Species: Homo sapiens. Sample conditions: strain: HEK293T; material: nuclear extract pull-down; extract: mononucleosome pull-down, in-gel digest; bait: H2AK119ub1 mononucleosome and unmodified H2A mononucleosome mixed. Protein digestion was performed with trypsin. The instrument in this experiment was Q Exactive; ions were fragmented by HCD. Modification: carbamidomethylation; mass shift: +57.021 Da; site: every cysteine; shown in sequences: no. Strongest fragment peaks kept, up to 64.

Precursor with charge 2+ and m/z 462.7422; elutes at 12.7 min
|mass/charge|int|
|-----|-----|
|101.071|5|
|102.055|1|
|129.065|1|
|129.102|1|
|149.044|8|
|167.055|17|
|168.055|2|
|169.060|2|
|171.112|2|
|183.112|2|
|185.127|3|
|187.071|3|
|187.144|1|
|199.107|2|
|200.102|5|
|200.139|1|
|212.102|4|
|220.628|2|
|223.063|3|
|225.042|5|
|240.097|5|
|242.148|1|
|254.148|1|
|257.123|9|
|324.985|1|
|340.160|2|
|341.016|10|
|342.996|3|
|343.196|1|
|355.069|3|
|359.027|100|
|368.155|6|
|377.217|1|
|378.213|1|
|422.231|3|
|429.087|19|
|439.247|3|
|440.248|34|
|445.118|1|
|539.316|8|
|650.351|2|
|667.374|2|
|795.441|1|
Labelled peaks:
mz,ion
185.127,y1
242.148,y2
343.196,y3
440.248,y4
220.628,y4^2+
539.316,y5
667.374,y6
795.441,y8
187.071,b2
650.351,y6-17
169.060,b2-18
240.097,b3-18
368.155,b4-18
102.055,a1
257.123,internal GAQ
101.071,imm(Q)
Call: EGAQVPTGR(+10)
Certainty: 0.99
Close rivals: none
Modifications: a heavy SILAC label on R9
Chemical formula: C31[13C]6H63N9[15N]4O14
Theoretical neutral mass: 923.4700 Da
Explained intensity: 30%
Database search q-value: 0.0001
Protein: Mediator of DNA damage checkpoint protein 1 (MDC1, Q14676)
Species: Homo sapiens
Order not shown by the fragments: none